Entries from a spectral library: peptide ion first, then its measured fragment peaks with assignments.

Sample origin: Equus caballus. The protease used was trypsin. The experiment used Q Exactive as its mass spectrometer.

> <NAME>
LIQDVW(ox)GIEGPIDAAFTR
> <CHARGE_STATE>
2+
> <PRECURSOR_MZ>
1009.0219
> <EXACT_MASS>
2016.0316
Mass | norm. int. | label
101.071 | 37 | imm Q
120.081 | 13 | imm F
138.054 | 11 | 
175.086 | 50 | 
175.118 | 28 | y_1
199.180 | 59 | a_2
226.081 | 11 | 
227.175 | 31 | b_2
242.149 | 11 | int(IQ)
244.092 | 64 | int(QD)
260.102 | 12 | int(W(ox)G)
302.149 | 11 | int(VW(ox))
315.165 | 7 | 
343.160 | 34 | int(QDV)
357.175 | 18 | int(IQD)
450.260 | 13 | 
456.244 | 16 | int(IQDV)
470.259 | 31 | b_4
494.270 | 10 | y_4
565.308 | 100 | y_5
680.333 | 14 | y_6
890.468 | 18 | y_8
947.492 | 85 | y_9
1058.524 | 9 | y_10-H2O
1076.534 | 62 | y_10
1189.618 | 18 | y_11
1246.638 | 69 | y_12
1448.711 | 51 | y_13
1547.779 | 17 | y_14
1662.799 | 18 | y_15
Assignment confidence: 90%

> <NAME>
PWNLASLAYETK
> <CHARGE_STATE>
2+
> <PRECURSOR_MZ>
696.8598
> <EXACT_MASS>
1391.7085
Mass | norm. int. | label
110.071 | 14 | 
120.081 | 21 | 
125.071 | 100 | 
127.086 | 23 | 
129.102 | 53 | y_1-H2O
130.065 | 14 | 
130.086 | 22 | y_1-NH3
136.075 | 33 | imm Y
140.070 | 8 | 
147.112 | 30 | y_1
157.096 | 9 | 
159.091 | 62 | imm W
173.128 | 11 | int(SL-CO)
201.123 | 12 | int(SL)
228.133 | 11 | int(NL)
235.118 | 10 | 
243.116 | 8 | 
248.159 | 47 | y_2
253.154 | 10 | 
254.149 | 11 | int(LAS-H2O)
256.144 | 87 | a_2
272.160 | 22 | int(LAS)
284.103 | 14 | 
284.138 | 68 | b_2
293.112 | 9 | int(YE)
299.171 | 8 | int(NLA)
301.129 | 17 | int(WN)
343.196 | 8 | int(ASLA)
352.164 | 14 | 
359.191 | 19 | y_3-H2O
368.191 | 8 | 
377.202 | 12 | y_3
398.181 | 59 | b_3
511.265 | 9 | b_4
540.265 | 26 | y_4
611.301 | 19 | y_5
811.417 | 24 | y_7
882.455 | 20 | y_8
995.536 | 11 | y_9
1109.582 | 17 | y_10
Assignment confidence: 99%